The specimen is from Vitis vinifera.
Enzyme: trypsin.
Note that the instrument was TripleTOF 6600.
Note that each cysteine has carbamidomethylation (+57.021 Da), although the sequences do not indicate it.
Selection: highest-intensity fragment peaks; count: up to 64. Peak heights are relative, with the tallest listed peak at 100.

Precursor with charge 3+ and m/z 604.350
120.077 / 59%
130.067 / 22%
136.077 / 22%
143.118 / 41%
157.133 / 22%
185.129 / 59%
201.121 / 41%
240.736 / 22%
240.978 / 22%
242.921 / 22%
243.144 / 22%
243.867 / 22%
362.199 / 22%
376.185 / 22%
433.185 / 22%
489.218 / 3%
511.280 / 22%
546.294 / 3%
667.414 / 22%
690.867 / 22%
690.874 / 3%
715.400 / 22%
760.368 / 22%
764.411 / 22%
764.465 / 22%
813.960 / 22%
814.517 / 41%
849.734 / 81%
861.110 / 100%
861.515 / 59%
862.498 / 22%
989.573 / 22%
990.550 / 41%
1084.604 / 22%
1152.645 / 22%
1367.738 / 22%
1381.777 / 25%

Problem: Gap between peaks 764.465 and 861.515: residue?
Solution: The gap amounts to 97.050; the matching residue is proline (P) at residue mass 97.053.

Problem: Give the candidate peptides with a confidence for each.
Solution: IAVFDIYKPLYDIIK
How sure: confident, 99%

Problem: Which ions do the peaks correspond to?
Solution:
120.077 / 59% n/a
130.067 / 22% n/a
136.077 / 22% imm. Y
143.118 / 41% n/a
157.133 / 22% a2+
185.129 / 59% b2+
201.121 / 41% n/a
240.736 / 22% n/a
240.978 / 22% n/a
242.921 / 22% n/a
243.144 / 22% n/a
243.867 / 22% n/a
362.199 / 22% n/a
376.185 / 22% int(FDI)
433.185 / 22% n/a
489.218 / 3% n/a
511.280 / 22% n/a
546.294 / 3% b5+
667.414 / 22% n/a
690.867 / 22% n/a
690.874 / 3% y11++
715.400 / 22% int(PLYDII)
760.368 / 22% n/a
764.411 / 22% y12++
764.465 / 22% y6+
813.960 / 22% y13++
814.517 / 41% n/a
849.734 / 81% n/a
861.110 / 100% n/a
861.515 / 59% y7+
862.498 / 22% n/a
989.573 / 22% y8+
990.550 / 41% n/a
1084.604 / 22% n/a
1152.645 / 22% y9+
1367.738 / 22% n/a
1381.777 / 25% n/a

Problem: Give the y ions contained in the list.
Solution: y6, y7, y8, y9, y11, y12 and y13.

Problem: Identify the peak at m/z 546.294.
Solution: At m/z 546.294 the ion is b5+, which denotes the first 5 residues (IAVFD), charge 1+.

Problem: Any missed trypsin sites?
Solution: No missed sites.